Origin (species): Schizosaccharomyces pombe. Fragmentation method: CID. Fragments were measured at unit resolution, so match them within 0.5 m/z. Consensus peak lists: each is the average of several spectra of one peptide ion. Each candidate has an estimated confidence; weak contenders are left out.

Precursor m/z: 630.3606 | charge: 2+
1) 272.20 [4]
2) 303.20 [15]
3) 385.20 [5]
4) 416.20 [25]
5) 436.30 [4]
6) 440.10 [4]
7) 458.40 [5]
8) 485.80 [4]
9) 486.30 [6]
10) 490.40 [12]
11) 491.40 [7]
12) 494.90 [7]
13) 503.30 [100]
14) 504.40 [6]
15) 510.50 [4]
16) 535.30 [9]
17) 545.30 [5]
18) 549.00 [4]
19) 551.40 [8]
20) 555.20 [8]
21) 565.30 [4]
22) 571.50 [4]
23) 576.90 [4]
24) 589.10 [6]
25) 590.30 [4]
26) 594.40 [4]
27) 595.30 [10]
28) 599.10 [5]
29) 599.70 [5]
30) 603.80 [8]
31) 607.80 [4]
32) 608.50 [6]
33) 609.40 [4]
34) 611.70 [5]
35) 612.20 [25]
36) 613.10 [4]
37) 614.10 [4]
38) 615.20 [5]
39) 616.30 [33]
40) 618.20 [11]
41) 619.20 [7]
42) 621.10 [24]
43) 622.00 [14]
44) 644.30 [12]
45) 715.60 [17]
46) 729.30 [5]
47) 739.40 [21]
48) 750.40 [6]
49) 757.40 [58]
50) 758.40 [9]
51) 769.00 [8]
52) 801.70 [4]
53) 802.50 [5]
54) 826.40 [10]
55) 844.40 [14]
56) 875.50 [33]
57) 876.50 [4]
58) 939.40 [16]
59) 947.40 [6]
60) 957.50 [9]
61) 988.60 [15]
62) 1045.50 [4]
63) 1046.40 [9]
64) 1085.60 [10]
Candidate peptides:
1. SAILC(+57.02)VISLQR, high
Modified residues: carbamidomethylation on C5 | Chemical formula: C54H98N16O16S | Bond coverage: 9 of 10 | Protein match: Sporulation-specific protein 15 (spo15, Q10411)
Assigned peaks: 303.20 is y2; 416.20 is y3; 503.30 is y4; 616.30 is y5; 715.60 is y6; 875.50 is y7; 988.60 is y8; 494.90 is y8++; 551.40 is y9++; 272.20 is b3; 385.20 is b4; 545.30 is b5; 644.30 is b6; 757.40 is b7; 844.40 is b8; 957.50 is b9; 1085.60 is b10; 739.40 is b7-H2O; 826.40 is b8-H2O; 504.40 is y4 iso1; 758.40 is b7 iso1; 876.50 is y7 iso1